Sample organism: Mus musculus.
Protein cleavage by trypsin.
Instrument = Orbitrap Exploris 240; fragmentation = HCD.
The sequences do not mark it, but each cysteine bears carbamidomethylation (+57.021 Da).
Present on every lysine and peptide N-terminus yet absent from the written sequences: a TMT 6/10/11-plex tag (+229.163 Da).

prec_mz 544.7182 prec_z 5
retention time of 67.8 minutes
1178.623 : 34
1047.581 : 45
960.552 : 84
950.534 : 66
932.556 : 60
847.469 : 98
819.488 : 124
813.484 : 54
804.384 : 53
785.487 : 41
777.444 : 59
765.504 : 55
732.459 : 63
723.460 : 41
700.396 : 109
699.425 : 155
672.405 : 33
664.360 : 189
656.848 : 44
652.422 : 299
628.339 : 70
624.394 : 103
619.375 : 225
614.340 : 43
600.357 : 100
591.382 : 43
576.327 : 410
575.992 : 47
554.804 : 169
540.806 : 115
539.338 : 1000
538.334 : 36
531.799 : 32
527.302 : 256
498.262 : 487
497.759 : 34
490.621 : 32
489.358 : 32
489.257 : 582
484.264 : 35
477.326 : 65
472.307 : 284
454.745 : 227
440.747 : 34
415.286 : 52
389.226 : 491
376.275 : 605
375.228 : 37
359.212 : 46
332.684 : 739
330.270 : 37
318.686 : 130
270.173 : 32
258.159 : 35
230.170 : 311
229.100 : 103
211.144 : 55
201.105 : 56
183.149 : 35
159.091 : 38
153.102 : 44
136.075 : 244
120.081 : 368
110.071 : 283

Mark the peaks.
y1 (376.275); y2 (539.338); y2²⁺ (270.173); y3 (652.422); y4 (765.504); b1 (359.212); b3 (527.302); b4 (664.360); b4²⁺ (332.684); b5 (777.444); b5²⁺ (389.226); b6²⁺ (454.745); b7²⁺ (498.262); b8²⁺ (554.804); b9²⁺ (628.339); b10²⁺ (656.848); b12³⁺ (576.327); b7-H2O²⁺ (489.257); PM-CO internal (201.105); PM internal (229.100); GK internal (415.286); GGK internal (472.307); FGGK internal (619.375); H immonium (110.071); F immonium (120.081); Y immonium (136.075); cleaved tag (230.170)

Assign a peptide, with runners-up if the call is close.
EPAHLMSLFGGKPMIIYK [secure, 99%]

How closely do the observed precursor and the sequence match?
Theoretical m/z 544.7187; mass error -1.0 ppm.

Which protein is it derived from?
Gelsolin (Gsn, P13020), residues 529 to 546.